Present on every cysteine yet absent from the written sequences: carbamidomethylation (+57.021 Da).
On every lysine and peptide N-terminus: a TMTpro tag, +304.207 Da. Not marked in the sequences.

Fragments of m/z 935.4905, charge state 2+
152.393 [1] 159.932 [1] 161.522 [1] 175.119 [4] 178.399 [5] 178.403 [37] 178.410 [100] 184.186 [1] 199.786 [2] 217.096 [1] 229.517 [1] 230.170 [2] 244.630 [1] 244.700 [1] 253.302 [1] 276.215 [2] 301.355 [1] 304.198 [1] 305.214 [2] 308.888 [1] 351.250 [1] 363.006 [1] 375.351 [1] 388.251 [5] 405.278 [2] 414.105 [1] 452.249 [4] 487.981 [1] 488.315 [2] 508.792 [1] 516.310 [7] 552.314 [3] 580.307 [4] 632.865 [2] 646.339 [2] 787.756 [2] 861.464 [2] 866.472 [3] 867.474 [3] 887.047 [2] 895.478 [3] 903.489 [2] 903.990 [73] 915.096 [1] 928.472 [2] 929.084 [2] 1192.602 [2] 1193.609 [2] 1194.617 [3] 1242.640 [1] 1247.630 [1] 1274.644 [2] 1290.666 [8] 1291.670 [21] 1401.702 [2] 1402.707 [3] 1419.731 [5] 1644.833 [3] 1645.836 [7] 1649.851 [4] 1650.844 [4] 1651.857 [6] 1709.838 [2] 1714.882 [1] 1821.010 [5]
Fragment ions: 175.119 y1 | 305.214 intact tag | 452.249 b1 | 516.310 b2-CH4SO | 552.314 y4 | 580.307 b2 | 866.472 y7 | 867.474 y7 isotope | 903.489 p-CH4SO^2 | 1193.609 y10 | 1290.666 y11 | 1401.702 b10-H2O
Proposed sequence: M[Oxidation]QPPTESQVTYLR (90%)
Elemental formula: C75[13C]7H133N19[15N]2O26S; Theoretical neutral mass: 1868.9627 Da; Precursor mass error: +2.0 ppm; Matched intensity: 11%; Source protein: Probable ATP-dependent RNA helicase DHX37 (DHX37, Q8IY37); Measured neutral mass: 1868.966 Da; Residues whose order the peaks leave open: P4-E6, S7-V9, T10-L12

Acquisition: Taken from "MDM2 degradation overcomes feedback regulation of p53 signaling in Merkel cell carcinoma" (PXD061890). Source organism: Homo sapiens. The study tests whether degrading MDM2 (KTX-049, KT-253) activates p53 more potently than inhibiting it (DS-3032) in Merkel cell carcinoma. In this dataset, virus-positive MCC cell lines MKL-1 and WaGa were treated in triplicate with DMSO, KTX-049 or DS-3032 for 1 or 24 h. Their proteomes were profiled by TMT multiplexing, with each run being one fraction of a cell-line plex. For digestion, trypsin was used. The instrument in this experiment was Orbitrap Fusion Lumos; ions were fragmented by HCD.